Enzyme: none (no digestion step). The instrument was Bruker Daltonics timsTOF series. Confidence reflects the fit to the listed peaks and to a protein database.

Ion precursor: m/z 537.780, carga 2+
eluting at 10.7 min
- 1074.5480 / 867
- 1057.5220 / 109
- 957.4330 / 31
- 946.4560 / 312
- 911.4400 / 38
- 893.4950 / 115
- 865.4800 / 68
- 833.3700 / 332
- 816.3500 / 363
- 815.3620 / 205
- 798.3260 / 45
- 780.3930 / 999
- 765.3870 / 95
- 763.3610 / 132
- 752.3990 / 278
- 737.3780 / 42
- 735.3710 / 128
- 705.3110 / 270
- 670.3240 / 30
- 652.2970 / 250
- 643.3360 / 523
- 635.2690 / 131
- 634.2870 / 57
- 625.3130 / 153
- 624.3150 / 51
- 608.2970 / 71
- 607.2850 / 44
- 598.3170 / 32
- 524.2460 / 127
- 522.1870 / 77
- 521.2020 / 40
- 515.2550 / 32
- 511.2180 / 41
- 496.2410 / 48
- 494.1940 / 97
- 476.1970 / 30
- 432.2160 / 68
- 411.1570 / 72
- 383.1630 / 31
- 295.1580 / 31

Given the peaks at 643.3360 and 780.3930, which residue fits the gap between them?
Gap: 137.0570 | Match: histidine (H) | Residue mass: 137.0589

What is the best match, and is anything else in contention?
KIQGSEHLY (99%)

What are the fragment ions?
ion	m/z
y2	295.1580
y3	432.2160
y6	705.3110
y7	833.3700
y8	946.4560
b6	643.3360
b7	780.3930
y7-18	815.3620
y7-17	816.3500
b6-18	625.3130
b7-17	763.3610
a7	752.3990
precursor	1074.5480
internal GSEH	411.1570